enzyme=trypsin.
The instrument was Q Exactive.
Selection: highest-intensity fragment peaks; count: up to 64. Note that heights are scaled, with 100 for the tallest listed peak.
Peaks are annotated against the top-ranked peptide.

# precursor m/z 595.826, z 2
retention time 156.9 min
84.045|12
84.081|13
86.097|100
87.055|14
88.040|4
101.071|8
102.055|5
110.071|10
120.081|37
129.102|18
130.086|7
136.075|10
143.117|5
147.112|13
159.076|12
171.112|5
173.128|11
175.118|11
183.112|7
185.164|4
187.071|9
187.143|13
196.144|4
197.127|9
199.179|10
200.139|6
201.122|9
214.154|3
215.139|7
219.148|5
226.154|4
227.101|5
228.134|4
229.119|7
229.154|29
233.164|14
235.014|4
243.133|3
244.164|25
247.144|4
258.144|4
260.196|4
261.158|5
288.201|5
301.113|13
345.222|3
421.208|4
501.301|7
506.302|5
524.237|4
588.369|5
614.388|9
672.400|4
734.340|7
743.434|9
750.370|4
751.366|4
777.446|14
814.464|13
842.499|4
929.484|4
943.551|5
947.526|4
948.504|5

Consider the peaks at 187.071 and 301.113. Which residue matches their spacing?
That is a gap of 114.042, so it matches asparagine (N) (residue mass 114.043).

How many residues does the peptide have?
It has 11 residues.

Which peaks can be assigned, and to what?
m/z 84.081: immonium K-NH3
m/z 86.097: immonium L/I
m/z 87.055: immonium N
m/z 88.040: a1
m/z 129.102: y1-H2O
m/z 130.086: y1-NH3
m/z 136.075: immonium Y
m/z 147.112: y1
m/z 159.076: a2
m/z 187.071: b2
m/z 226.154: y2-H2O
m/z 244.164: y2
m/z 258.144: internal ISG
m/z 301.113: b3
m/z 421.208: internal YISG
m/z 501.301: y5
m/z 614.388: y6
m/z 777.446: y7

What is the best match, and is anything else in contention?
DANLYISGLPK [very strong, 99%]

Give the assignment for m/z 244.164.
The signal at m/z 244.164 corresponds to y2, namely the last 2 residues (PK), charge 1+.